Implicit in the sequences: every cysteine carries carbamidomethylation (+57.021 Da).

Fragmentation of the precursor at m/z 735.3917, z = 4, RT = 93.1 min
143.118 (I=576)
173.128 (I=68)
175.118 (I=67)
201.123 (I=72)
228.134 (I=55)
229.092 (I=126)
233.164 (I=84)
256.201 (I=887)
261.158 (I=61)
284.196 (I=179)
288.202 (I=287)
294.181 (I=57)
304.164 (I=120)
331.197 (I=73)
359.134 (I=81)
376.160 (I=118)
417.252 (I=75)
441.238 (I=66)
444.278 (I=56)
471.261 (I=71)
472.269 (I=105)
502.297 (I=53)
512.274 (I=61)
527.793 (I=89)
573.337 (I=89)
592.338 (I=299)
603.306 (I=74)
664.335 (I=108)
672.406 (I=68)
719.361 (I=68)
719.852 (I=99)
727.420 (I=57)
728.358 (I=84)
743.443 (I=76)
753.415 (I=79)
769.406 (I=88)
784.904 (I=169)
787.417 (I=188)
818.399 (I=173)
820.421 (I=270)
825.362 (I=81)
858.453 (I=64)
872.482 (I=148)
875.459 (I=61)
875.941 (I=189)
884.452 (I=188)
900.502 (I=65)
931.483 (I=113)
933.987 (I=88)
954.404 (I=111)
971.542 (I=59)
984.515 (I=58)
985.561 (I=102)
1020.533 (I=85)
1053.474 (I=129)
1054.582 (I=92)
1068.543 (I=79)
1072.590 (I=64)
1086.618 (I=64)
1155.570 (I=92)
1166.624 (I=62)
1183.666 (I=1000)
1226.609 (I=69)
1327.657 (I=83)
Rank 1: LSKEETVLATVQALQTASHLSQQ(+0.98)ADLR
Confidence in the match: highly likely
Competing matches: LSKEETVLATVQALQTASHLSQ(+0.98)QADLR (less likely)
Same sequence; the site is what is uncertain.
Monoisotopic mass: 2937.5407 Da | Mass error: -1.0 ppm | Bond coverage: 18 of 26 | Species: Homo sapiens
Peak labels for the leading candidate:
175.118	y1 +R
288.202	y2 +L
603.306	y5 +Q(+0.98)AD
818.399	y7 +SQ
931.483	y8 +L
1068.543	y9 +H
1155.570	y10 +S
1226.609	y11 +A
1327.657	y12 +T
664.335	y12^2
728.358	y13^2 +Q
784.904	y14^2 +L
820.421	y15^2 +A
884.452	y16^2 +Q
933.987	y17^2 +V
984.515	y18^2 +T
201.123	b2 +LS
787.417	b7
900.502	b8 +L
971.542	b9 +A
1072.590	b10 +T
719.361	y13-18^2
719.852	y13-17^2
875.941	y16-17^2
441.238	b4-17
769.406	b7-18
1054.582	b10-18
527.793	b10-18^2
173.128	a2
284.196	VLA internal

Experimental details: The sample under study is from Homo sapiens. Protease for the digest: trypsin. Fragmentation method: HCD.